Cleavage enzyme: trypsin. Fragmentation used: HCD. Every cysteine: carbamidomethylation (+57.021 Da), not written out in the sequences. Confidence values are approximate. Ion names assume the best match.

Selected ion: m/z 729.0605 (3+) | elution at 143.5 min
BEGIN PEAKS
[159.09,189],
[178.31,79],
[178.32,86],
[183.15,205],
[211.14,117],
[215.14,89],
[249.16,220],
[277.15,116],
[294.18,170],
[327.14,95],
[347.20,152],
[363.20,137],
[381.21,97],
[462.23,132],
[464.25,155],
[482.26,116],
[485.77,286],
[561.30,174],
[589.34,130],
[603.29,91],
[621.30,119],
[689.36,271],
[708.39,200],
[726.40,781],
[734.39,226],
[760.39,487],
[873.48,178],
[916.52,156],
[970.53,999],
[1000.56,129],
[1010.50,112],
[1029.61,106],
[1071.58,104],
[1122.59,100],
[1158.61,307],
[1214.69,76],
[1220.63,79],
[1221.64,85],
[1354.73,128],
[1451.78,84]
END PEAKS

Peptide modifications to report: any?
Nope.

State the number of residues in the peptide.
It has 20 residues.

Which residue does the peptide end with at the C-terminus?
Residue: arginine (R).

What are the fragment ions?
347.20  y3
462.23  y4
561.30  y5
689.36  y6
760.39  y7
873.48  y8
970.53  y9
485.77  y9(2+)
1071.58  y10
1158.61  y11
1354.73  y13
1451.78  y14
726.40  y14(2+)
277.15  b2
621.30  b5
734.39  b6
603.29  b5-18
249.16  a2
183.15  LP-28 internal
211.14  LP internal
294.18  PPV internal
381.21  PPVS internal
482.26  PPVST internal
159.09  W immonium

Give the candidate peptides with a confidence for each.
LYWSALPPVSTPLAQVDATR
Chance of being right: 99%
Not ruled out: none found